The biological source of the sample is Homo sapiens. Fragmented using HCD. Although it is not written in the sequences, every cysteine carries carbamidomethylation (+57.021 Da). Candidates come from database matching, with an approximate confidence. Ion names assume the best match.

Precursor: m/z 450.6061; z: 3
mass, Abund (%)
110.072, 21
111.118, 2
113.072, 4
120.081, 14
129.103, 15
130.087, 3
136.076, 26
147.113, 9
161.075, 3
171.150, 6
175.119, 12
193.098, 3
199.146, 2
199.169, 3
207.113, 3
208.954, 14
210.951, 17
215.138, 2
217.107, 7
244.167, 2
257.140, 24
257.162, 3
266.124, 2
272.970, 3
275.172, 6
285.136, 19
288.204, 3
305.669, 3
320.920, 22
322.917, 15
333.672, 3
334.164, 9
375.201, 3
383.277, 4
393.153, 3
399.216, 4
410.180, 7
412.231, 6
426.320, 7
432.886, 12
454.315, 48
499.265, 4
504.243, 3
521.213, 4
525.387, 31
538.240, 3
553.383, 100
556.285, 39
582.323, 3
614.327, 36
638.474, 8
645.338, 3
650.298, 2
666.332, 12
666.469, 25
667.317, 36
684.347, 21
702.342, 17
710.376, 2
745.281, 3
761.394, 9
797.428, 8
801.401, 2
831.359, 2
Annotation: y1 +K (147.113), y2 +Q (275.172), y3 +H (412.231), y4 +S (499.265), y5 +G (556.285), y6 +Q (684.347), y7 +I (797.428), y7 2+ (399.216), b3 +RIL (383.277), b4 +A (454.315), b5 +V (553.383), b6 +I (666.469), y1-H2O (129.103), y1-NH3 (130.087), y2-H2O (257.162), y6-H2O (666.332), y6-NH3 (667.317), y6-H2O 2+ (333.672), y6-NH3 2+ (334.164), a4 (426.320), a5 (525.387), a6 (638.474), internal HQ (266.124), internal QGSH (410.180), Imm-H (110.072)
Top hit: RILAVIQGSHQK [99%]
Modified residues: none | Monoisotopic mass: 1348.7939 Da | Explained intensity: 58% | Bonds covered: 9 of 11 | Source protein: Pseudouridylate synthase TRUB2, mitochondrial (TRUB2, O95900) | Protein positions: 163-174 | Precursor neutral mass: 1348.796 Da | Residues the ladder does not order: R1-L3